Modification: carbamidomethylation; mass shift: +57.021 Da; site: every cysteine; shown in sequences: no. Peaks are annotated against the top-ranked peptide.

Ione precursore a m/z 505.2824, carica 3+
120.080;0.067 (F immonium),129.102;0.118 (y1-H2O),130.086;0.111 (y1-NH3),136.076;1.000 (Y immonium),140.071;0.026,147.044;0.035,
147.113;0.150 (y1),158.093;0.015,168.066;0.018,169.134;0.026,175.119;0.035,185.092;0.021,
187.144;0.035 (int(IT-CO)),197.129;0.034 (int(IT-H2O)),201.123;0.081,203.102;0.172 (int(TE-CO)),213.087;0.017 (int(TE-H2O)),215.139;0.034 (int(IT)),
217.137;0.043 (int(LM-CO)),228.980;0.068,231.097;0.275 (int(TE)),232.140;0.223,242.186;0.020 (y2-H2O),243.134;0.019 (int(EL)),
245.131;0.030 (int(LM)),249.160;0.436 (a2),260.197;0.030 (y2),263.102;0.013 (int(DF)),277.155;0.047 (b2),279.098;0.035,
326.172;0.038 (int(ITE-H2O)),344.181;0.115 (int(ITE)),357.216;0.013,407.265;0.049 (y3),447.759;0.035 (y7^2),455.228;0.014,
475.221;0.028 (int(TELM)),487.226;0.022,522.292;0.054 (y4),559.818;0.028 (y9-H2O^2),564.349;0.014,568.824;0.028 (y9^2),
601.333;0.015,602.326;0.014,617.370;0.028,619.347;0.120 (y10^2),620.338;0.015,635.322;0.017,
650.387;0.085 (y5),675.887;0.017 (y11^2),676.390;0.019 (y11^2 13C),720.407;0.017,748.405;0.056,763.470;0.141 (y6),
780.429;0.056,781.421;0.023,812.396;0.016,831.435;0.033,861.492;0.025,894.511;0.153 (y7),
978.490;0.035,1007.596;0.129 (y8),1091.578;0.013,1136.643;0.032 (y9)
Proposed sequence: YITELMLKDFIK [99%]
PTMs: none; Elemental formula: C72H116N14O19S; Calculated mass: 1512.8262 Da; Intensity explained: 79%; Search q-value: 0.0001; Precursor neutral mass: 1512.825 Da; Stretches of unproven order: none

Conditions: The sample: organism: Metallosphaera javensis; material: whole cells; treatment: none (host monoculture). Digestion: trypsin. Note that the data were acquired on Orbitrap Exploris 480 with HCD fragmentation.